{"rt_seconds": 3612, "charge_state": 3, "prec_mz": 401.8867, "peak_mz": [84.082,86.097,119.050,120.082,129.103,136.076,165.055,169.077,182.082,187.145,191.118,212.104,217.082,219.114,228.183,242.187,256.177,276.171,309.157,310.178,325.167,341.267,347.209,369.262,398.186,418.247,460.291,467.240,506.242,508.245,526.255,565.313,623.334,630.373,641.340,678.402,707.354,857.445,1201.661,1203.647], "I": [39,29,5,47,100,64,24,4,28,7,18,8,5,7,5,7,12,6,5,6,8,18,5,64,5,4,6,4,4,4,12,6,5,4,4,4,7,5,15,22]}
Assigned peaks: 84.08 = immonium K-NH3 | 86.10 = immonium L/I | 120.08 = immonium F | 136.08 = immonium Y | 182.08 = y(1) | 191.12 = a(2) | 219.11 = b(2) | 347.21 = b(3) | 418.25 = b(4) | 460.29 = KAFL internal | 508.25 = y(4)-H2O | 526.26 = y(4) | 565.31 = b(5) | 678.40 = b(6) | 857.45 = y(7) | 1203.65 = precursor
First choice: AFKAFLKSEY 99%
Modifications: none
Chemical formula: C59H86N12O15
Theoretical neutral mass: 1202.6336 Da
Matched intensity: 47%
Bond coverage: 6 of 9
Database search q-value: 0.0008
Protein match: Regulator of G-protein signaling 4 (RGS4, P49798)
Position in protein: 75-84
Protein's organism: Homo sapiens
Residues the ladder does not order: A1-F2, K7-E9

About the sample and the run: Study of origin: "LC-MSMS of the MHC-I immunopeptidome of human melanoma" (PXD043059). Origin (species): Homo sapiens. Recorded for this sample: extract: MHC class I immunoprecipitated peptides. Data were acquired on peptides that had not been treated with a protease. Which instrument? orbitrap.